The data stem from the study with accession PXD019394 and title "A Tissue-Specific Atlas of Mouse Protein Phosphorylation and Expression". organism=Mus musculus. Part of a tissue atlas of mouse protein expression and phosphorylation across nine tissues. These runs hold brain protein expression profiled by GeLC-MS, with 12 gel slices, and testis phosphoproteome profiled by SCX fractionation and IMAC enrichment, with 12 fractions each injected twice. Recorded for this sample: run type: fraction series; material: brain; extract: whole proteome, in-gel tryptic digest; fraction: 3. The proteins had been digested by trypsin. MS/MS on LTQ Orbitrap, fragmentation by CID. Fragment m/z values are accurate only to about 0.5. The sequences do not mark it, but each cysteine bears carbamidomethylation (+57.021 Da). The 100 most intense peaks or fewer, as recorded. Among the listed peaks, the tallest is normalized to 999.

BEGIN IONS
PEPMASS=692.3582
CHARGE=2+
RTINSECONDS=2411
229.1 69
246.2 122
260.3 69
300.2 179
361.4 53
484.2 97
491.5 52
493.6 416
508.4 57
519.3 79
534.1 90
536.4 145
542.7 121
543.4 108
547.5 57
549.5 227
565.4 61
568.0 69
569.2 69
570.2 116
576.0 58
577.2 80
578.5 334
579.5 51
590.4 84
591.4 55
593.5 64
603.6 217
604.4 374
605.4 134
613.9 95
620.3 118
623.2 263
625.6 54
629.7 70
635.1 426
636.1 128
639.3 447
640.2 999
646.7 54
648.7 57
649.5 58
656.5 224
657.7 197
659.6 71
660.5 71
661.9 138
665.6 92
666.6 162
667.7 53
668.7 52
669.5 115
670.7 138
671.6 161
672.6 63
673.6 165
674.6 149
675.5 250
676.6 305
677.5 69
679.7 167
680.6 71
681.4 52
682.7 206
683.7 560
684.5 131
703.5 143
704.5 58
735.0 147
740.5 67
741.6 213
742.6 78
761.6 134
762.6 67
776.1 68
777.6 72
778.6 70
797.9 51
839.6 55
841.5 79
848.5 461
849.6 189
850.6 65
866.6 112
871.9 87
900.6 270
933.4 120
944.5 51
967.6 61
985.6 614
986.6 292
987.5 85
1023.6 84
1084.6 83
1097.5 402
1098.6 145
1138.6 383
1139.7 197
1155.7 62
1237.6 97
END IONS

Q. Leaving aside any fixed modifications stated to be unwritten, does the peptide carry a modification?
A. No reportable modification.

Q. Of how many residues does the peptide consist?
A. 13 amino acid residues.

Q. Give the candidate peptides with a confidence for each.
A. {"DLAVHSASLEDVK": "high"}

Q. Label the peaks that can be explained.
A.
* 246.2 = y2
* 361.4 = y3
* 761.6 = y7
* 848.5 = y8
* 985.6 = y9
* 493.6 = y9 2+
* 1084.6 = y10
* 1155.7 = y11
* 578.5 = y11 2+
* 635.1 = y12 2+
* 229.1 = b2
* 300.2 = b3
* 536.4 = b5
* 1023.6 = b10
* 1138.6 = b11
* 1237.6 = b12
* 967.6 = y9-H2O
* 508.4 = a5
* 866.6 = a9
* 683.7 = prec-H2O 2+
* 762.6 = y7 isotope
* 849.6 = y8 isotope
* 986.6 = y9 isotope
* 1139.7 = b11 isotope

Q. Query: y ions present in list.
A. y2, y3, y7, y8, y9, y10, y11 and y12.